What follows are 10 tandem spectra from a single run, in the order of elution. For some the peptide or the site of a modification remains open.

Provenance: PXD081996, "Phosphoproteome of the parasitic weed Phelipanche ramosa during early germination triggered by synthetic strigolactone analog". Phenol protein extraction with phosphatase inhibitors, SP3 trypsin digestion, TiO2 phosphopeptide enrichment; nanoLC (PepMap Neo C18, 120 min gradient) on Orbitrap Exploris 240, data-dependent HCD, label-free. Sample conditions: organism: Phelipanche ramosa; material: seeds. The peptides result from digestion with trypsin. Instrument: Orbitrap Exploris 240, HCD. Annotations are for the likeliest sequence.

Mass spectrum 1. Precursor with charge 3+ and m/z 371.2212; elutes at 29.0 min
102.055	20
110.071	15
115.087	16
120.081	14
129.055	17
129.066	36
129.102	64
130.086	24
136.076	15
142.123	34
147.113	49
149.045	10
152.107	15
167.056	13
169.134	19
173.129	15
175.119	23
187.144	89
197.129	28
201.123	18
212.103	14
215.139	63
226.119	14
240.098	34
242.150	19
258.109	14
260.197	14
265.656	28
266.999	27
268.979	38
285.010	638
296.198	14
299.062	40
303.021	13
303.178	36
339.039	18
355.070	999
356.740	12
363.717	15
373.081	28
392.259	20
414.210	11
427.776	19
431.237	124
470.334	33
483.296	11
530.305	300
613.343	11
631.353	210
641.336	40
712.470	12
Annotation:
147.113: y1
260.197: y2
187.144: y3^2
470.334: y4
712.470: y6
356.740: y6^2
392.259: y7^2
427.776: y8^2
258.109: b2
129.102: y1-H2O
130.086: y1-NH3
483.296: y9-NH3^2
240.098: b2-H2O
102.055: a1
Candidate: EQAANKPLLK
Match probability: 90%
Molecular formula: C49H86N14O15

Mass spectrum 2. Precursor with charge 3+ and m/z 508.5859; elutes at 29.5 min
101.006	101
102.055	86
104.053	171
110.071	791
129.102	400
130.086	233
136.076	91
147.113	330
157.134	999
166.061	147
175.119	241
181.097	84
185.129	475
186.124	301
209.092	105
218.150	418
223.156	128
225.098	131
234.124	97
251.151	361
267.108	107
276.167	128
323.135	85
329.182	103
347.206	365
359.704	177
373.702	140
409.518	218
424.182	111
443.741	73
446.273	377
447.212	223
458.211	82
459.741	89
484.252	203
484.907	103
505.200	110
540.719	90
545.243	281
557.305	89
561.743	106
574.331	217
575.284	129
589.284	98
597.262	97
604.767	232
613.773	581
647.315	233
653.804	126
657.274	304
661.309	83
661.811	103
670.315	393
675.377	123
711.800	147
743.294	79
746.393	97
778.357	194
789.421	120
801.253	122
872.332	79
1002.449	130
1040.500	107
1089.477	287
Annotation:
147.113: y1
218.150: y2
484.252: y4
647.315: y5
778.357: y6
458.211: y7^2
1002.449: y8
1089.477: y9
545.243: y9^2
613.773: y10^2
409.518: y10^3
670.315: y11^2
447.212: y11^3
484.907: y12^3
185.129: b2
746.393: b7
373.702: b7^2
1040.500: b9
589.284: b10^2
653.804: b11^2
129.102: y1-H2O
130.086: y1-NH3
329.182: y3-H2O
604.767: y10-H2O^2
661.309: y11-H2O^2
157.134: a2
223.156: internal LH-CO
225.098: internal HS
251.151: internal LH
267.108: internal HE
102.055: imm. E
104.053: imm. M
110.071: imm. H
136.076: imm. Y
661.811: y11-H2O^2 iso1
Candidate: ALLHSSHMYHEAK
Match probability: 99%
Molecular formula: C67H102N20O19S

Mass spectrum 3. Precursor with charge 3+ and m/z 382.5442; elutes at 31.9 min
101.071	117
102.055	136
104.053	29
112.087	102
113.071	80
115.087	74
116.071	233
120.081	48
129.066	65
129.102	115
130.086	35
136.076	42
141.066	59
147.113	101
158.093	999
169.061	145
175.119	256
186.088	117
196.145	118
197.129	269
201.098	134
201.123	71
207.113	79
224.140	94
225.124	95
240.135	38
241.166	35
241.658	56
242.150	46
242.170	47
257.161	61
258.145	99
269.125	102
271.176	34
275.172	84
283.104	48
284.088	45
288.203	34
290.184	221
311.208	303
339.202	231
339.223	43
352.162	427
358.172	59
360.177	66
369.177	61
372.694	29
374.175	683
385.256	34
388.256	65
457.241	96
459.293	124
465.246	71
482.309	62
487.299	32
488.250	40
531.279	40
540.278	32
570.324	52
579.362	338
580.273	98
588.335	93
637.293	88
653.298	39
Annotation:
147.113: y1
275.172: y2
388.256: y3
459.293: y4
588.335: y5
358.172: b3
457.241: b4
129.102: y1-H2O
130.086: y1-NH3
257.161: y2-H2O
258.145: y2-NH3
570.324: y5-H2O
113.071: b2-H2O^2
540.278: b5-H2O
101.071: imm. Q
102.055: imm. E
Candidate: NKDVTEAIQK
Match probability: 90%
Molecular formula: C48H84N14O18

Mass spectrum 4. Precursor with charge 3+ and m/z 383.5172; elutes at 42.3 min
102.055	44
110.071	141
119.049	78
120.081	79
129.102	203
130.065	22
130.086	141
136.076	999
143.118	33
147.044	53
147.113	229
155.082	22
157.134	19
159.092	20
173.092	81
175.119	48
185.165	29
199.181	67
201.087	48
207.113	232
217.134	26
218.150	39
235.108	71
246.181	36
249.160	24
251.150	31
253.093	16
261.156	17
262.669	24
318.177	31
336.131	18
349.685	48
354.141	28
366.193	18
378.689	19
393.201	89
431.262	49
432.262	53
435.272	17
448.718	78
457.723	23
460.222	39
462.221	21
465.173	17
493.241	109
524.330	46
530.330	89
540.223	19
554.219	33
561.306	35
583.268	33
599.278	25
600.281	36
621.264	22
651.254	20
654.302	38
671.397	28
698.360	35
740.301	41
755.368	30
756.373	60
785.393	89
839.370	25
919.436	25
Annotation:
147.113: y1
246.181: y2
432.262: y3
561.306: y4
698.360: y5
349.685: y5^2
457.723: y7^2
493.241: y8^2
235.108: b2
129.102: y1-H2O
130.086: y1-NH3
448.718: y7-H2O^2
207.113: a2
336.131: internal DTH-H2O
354.141: internal DTH
102.055: imm. E
110.071: imm. H
136.076: imm. Y
159.092: imm. W
Candidate: YADTHEWVK
Match probability: 99%
Molecular formula: C53H73N13O16

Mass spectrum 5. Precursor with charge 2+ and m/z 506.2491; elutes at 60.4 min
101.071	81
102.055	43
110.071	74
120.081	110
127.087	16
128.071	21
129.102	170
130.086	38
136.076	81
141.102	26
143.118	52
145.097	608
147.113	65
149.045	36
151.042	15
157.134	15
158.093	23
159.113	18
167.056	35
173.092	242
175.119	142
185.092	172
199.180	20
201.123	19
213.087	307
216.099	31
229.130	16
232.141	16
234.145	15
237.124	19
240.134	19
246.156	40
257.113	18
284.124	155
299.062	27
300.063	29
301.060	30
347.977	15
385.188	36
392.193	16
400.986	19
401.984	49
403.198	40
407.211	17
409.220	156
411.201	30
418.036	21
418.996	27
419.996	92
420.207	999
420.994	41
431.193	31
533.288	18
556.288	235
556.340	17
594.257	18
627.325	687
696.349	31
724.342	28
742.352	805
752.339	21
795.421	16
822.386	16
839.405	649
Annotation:
175.119: y1
246.156: y2
409.220: y3
556.288: y4
627.325: y5
742.352: y6
839.405: y7
420.207: y7^2
173.092: b2
158.093: y1-NH3
229.130: y2-NH3
392.193: y3-NH3
724.342: y6-H2O
822.386: y7-NH3
411.201: y7-H2O^2
145.097: a2
185.092: internal PD-CO
213.087: internal PD
284.124: internal APD
431.193: internal PDAF
594.257: internal PDAFY
120.081: imm. F
136.076: imm. Y
Candidate: TAPDAFYAR
Match probability: 99%
Molecular formula: C46H66N12O14

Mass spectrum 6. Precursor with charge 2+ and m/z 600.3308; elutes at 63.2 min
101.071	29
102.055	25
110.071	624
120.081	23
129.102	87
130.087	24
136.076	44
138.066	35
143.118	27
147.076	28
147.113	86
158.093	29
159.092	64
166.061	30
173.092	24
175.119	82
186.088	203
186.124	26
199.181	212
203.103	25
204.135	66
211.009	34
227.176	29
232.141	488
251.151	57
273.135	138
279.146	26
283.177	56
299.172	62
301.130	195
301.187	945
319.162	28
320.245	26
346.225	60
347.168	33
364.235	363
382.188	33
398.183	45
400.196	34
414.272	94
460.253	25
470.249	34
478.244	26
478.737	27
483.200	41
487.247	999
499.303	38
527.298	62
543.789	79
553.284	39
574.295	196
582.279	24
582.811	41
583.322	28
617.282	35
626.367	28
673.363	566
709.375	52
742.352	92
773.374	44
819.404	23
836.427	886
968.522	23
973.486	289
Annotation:
175.119: y1
232.141: y2
347.168: y3
460.253: y4
574.295: y5
673.363: y6
836.427: y7
973.486: y8
487.247: y8^2
543.789: y9^2
227.176: b2
364.235: b3
527.298: b4
626.367: b5
968.522: b8
158.093: y1-NH3
819.404: y7-NH3
478.244: y8-H2O^2
478.737: y8-NH3^2
346.225: b3-H2O
199.181: a2
499.303: a4
251.151: internal IH
273.135: internal HY-CO
301.130: internal HY
400.196: internal HYV
110.071: imm. H
136.076: imm. Y
Candidate: LIHYVNLDGR
Match probability: 99%
Molecular formula: C54H86N16O15

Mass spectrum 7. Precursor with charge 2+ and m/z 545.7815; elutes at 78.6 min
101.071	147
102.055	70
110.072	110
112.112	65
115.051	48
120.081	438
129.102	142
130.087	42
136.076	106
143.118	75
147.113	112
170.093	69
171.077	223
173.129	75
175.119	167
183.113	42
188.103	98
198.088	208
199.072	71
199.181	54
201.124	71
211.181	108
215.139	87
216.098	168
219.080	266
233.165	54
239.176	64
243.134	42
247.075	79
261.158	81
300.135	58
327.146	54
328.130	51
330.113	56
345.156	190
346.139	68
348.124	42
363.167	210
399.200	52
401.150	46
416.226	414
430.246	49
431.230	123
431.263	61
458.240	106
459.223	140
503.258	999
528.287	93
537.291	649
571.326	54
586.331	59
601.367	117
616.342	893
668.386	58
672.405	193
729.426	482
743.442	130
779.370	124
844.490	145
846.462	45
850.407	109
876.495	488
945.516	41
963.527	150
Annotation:
147.113: y1
261.158: y2
431.263: y4
601.367: y6
672.405: y7
743.442: y8
844.490: y9
247.075: b2
348.124: b3
129.102: y1-H2O
130.087: y1-NH3
330.113: b3-H2O
401.150: b4-H2O
219.080: a2
Candidate: DMTAAGLGLNK
Match probability: 90%
Molecular formula: C45H79N13O16S

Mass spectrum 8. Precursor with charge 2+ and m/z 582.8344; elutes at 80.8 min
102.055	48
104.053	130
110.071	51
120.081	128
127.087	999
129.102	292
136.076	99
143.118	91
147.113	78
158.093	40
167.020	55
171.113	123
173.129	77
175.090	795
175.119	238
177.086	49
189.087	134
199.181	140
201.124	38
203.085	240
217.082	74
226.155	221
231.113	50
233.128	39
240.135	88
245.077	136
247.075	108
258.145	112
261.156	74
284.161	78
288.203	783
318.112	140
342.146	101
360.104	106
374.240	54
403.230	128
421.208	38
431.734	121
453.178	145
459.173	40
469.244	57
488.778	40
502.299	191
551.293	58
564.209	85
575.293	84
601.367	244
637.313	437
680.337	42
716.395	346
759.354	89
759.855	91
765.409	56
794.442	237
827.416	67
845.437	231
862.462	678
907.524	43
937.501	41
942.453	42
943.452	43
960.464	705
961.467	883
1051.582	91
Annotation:
147.113: y1
261.156: y2
374.240: y3
794.442: y7
907.524: y8
1051.582: y10
171.113: b2
258.145: b3
129.102: y1-H2O
488.778: y9-H2O^2
240.135: b3-H2O
143.118: a2
136.076: imm. Y
Candidate: LGSLGTYVLNK
Match probability: 45%
Lower-ranked matches: LGSLGTYVINK, probability 45%
The I/L forms fit the peaks equally well.

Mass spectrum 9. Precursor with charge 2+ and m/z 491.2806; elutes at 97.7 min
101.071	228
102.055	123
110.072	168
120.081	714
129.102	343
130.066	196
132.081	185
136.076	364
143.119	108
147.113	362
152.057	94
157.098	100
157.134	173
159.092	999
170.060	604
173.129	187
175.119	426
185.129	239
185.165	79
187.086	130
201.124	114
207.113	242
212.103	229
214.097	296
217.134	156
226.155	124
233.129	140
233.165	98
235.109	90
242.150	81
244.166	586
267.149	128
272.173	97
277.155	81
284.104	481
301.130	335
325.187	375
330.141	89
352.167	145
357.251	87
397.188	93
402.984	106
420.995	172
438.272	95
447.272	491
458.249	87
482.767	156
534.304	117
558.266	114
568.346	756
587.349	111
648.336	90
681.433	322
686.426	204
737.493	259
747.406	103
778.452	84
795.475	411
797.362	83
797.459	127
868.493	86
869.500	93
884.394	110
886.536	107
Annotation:
147.113: y1
244.166: y2
357.251: y3
568.346: y5
681.433: y6
795.475: y7
301.130: b2
129.102: y1-H2O
226.155: y2-H2O
778.452: y7-NH3
284.104: b2-NH3
397.188: b3-NH3
482.767: precursor-NH3^2
325.187: internal NLP
438.272: internal LPNL
159.092: imm. W
Candidate: WNLPNLPK
Match probability: 99%
Molecular formula: C47H72N12O11

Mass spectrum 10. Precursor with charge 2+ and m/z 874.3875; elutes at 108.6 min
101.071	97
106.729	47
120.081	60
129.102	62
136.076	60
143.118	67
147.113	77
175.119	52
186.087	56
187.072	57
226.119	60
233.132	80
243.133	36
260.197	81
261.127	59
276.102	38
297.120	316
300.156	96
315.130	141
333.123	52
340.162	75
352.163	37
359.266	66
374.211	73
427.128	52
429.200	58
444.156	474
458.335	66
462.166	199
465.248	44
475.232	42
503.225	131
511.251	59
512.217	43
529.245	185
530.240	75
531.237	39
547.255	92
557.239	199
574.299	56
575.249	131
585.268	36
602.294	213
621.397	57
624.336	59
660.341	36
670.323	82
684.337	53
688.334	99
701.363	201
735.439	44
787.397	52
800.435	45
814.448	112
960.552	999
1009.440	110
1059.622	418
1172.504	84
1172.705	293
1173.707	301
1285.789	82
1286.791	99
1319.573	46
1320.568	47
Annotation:
147.113: y1
1009.440: y9
1172.504: y10
1319.573: y11
187.072: b2
300.156: b3
429.200: b4
129.102: y1-H2O
120.081: imm. F
136.076: imm. Y
1320.568: y11 iso1
Candidate: DAIEFYGDFDGSFHK
Match probability: 90%
Molecular formula: C81H106N18O26